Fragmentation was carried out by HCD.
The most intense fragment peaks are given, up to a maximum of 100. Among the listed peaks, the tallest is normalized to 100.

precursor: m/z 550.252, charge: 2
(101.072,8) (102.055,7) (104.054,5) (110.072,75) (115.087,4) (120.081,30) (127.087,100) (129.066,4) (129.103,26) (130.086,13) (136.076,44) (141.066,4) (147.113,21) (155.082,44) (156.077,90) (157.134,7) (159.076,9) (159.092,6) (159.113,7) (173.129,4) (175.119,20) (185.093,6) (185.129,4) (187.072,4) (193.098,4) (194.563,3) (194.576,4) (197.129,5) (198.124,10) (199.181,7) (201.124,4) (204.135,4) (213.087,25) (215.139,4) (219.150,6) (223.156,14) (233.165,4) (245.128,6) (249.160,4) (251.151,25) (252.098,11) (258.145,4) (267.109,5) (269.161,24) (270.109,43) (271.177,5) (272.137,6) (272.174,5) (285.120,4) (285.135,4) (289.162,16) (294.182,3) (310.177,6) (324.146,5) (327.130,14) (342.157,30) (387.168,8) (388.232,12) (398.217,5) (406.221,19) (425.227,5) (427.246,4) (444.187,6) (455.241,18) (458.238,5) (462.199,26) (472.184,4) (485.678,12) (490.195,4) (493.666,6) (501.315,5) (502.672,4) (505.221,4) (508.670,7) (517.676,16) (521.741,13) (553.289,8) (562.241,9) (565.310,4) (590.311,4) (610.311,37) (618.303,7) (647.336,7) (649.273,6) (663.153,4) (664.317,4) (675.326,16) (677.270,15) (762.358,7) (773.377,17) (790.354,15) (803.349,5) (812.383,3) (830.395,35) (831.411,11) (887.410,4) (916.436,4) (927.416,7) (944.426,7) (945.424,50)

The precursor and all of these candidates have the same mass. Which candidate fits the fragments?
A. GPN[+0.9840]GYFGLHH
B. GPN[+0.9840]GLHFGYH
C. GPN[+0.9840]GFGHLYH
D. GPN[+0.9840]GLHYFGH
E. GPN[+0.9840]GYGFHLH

The answer is E.

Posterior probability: 99%
Fragment annotation: y1 156.077 | y2 269.161 | y3 406.221 | y4 553.289 | y5 610.311 | y6 773.377 | y7 830.395 | y8 945.424 | y9++ 521.741 | b2 155.082 | b3 270.109 | b4 327.130 | b5 490.195 | b9 944.426 | y2-H2O 251.151 | b3-H2O 252.098 | b5-H2O 472.184 | a2 127.087 | a5 462.199 | a9 916.436 | internal PN[+0.9840]-CO 185.093 | internal PN[+0.9840] 213.087 | internal FH 285.135 | internal GFH 342.157 | internal FHL 398.217 | internal GFHL 455.241 | internal YGFH 505.221 | imm H 110.072 | imm F 120.081 | imm Y 136.076